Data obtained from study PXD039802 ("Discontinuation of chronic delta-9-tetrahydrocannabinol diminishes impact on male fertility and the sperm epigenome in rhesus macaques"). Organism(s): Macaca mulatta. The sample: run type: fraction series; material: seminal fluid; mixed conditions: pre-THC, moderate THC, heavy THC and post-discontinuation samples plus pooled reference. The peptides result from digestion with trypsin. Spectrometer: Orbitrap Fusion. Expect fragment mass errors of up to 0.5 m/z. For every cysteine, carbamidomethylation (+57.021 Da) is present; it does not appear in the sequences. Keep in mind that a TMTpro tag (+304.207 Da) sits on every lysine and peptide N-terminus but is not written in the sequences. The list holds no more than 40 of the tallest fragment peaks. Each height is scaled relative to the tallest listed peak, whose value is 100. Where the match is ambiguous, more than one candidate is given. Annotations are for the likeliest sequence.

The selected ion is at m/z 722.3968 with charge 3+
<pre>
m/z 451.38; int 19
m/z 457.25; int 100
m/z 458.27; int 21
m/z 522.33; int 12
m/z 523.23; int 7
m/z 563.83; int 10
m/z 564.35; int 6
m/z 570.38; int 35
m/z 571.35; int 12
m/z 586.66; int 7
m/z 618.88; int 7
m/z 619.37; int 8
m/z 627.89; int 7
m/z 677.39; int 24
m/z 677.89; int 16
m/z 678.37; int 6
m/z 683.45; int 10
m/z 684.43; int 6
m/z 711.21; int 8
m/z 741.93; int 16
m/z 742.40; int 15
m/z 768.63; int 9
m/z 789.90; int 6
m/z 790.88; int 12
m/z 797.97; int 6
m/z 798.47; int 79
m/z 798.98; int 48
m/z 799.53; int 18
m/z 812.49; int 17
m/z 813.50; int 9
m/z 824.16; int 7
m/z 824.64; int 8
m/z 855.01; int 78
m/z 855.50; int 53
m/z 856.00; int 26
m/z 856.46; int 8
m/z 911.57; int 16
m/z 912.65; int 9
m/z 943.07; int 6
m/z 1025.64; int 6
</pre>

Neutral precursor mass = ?
The value is 2164.169 Da, the product of (m/z − 1.00728) and 3.

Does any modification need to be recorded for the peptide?
No, there is none to report.

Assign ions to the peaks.
457.25: y4
570.38: y5
683.45: y6
812.49: y7
564.35: b2
1025.64: b6
563.83: b7++
677.39: b9++
741.93: b10++
855.01: b12++
798.47: b4 or b11++
911.57: y8 or b5
458.27: y4 13C
571.35: y5 13C
813.50: y7 13C

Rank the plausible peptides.
MQYALNTQVEILPQGR
ID confidence: firm

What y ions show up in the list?
y4, y5, y6 and y7.

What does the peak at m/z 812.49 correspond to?
m/z 812.49 represents y7, namely the last 7 residues (EILPQGR), charge 1+.

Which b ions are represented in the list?
b2, b6, b7, b9, b10 and b12.

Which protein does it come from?
Macrophage-capping protein (CAPG, A0A5F7ZRF2), residues 418 to 433; it is shared, with other genes numbering 1.